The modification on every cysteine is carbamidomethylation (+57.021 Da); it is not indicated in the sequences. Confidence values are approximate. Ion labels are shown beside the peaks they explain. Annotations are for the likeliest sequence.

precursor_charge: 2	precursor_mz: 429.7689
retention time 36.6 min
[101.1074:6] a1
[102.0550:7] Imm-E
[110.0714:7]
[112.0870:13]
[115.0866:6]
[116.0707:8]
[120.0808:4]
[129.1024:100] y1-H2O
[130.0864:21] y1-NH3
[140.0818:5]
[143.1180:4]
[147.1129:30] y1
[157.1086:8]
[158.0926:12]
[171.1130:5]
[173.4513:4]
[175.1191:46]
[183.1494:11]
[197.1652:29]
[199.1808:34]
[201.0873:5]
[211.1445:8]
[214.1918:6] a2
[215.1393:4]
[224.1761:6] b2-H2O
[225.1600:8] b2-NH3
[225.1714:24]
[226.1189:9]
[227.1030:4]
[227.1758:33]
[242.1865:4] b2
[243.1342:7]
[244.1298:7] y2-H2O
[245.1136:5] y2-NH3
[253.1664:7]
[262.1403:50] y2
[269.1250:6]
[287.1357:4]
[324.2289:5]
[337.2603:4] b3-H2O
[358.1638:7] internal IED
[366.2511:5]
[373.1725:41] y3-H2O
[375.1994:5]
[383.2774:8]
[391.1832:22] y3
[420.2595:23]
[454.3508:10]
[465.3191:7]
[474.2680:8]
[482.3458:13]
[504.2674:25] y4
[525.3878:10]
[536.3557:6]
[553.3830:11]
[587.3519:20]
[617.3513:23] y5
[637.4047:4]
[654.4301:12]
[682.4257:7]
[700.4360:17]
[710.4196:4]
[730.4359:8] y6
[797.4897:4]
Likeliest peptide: KIIIEDK (prob. 0.99)
Formula: C39H71N9O12
Precursor mass error: +1.2 ppm
Matched intensity: 44%
Bonds covered: 6 of 6
Organism: Fusobacterium nucleatum
Order taken from the database: none
Looks chimeric with: RILVAER, charge 2, m/z 428.77; its peaks: y1 175.1191, y3 375.1994, b3 383.2774, y4 474.2680, b4 482.3458, b5 553.3830, y5 587.3519, b6 682.4257, y6 700.4360

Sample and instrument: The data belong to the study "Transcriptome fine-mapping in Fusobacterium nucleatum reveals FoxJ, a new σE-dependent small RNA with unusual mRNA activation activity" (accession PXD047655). Species of origin: Fusobacterium nucleatum subsp. nucleatum ATCC 23726. Recorded for this sample: strain: ATCC 23726; material: cells; genome: NZ_CP028109.1. Digestion protease: trypsin. Acquisition: HCD on Orbitrap Fusion.